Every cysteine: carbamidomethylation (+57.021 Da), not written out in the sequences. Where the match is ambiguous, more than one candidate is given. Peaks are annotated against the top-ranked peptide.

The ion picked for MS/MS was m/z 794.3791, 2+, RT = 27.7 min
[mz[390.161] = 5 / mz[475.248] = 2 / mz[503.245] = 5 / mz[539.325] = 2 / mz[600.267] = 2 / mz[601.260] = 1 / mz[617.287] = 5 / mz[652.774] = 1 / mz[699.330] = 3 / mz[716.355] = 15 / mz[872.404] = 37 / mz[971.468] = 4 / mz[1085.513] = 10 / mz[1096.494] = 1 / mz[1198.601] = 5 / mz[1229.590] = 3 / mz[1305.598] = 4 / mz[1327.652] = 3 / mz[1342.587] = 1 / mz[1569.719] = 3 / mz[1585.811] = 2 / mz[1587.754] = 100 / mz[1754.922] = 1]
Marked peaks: b3 at 390.161 | a4 at 475.248 | b4 at 503.245 | b5-NH3 at 600.267 | b5 at 617.287 | b6-NH3 at 699.330 | b6 at 716.355 | y7 at 872.404 | y8 at 971.468 | y9 at 1085.513 | y10 at 1198.601 | precursor at 1587.754
Top hit: PYEINVPDENIER
How sure: 0.90
Close rivals: none close
Elemental formula: C69H106N18O25
Theoretical neutral mass: 1586.7577 Da
Matched intensity: 89%
Bond coverage: 4 of 12
Species: Periconia digitata
Neutral mass: 1586.744 Da

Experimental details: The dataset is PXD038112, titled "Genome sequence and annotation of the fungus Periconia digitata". The analysed material came from Periconia digitata. Sample conditions: strain: Y3 (CNCM I-4278); material: mycelium. The proteins underwent trypsin digestion. Recorded on timsTOF Pro.